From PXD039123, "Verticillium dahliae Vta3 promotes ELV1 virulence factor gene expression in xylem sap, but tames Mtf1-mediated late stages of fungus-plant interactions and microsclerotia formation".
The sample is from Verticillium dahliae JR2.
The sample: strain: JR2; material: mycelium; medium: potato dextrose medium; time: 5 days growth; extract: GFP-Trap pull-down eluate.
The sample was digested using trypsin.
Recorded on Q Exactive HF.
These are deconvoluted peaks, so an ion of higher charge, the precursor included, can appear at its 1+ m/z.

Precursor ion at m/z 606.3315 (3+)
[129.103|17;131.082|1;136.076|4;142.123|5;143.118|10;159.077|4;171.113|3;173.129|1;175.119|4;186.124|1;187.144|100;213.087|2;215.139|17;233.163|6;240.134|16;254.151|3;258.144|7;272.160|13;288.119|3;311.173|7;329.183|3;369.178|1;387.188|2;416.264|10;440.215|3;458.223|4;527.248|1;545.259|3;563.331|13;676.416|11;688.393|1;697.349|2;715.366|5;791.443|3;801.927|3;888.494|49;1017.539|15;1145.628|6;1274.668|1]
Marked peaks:
* 187.14 = a2
* 888.49 = y8
* 215.14 = b2
* 240.13 = int EK-H2O
* 1017.54 = y9
* 272.16 = b3
* 563.33 = y5
* 676.42 = y6
* 143.12 = int IG-CO
* 416.26 = y4
* 258.14 = int EK
* 311.17 = int AEK-H2O
* 1145.63 = y10
* 175.12 = y1
* 458.22 = int AEKE
* 159.08 = int SA
* 171.11 = int IG
* 329.18 = int AEK
* 801.93 = y15 2+
* 791.44 = y7
* 288.12 = int SAE
* 254.15 = b3-H2O
* 213.09 = int PD
* 387.19 = int EKE
* 1274.67 = y11
* 131.08 = int SA-CO
* 369.18 = int EKE-H2O
Candidates, best first:
* TIGLSAEKEPDIFGAIR - near certain, 99%
Formula: C81H133N21O26; Calculated monoisotopic mass: 1815.9731 Da; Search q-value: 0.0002; Residues the ladder does not order: T1-I2, L4-A6, G14-I16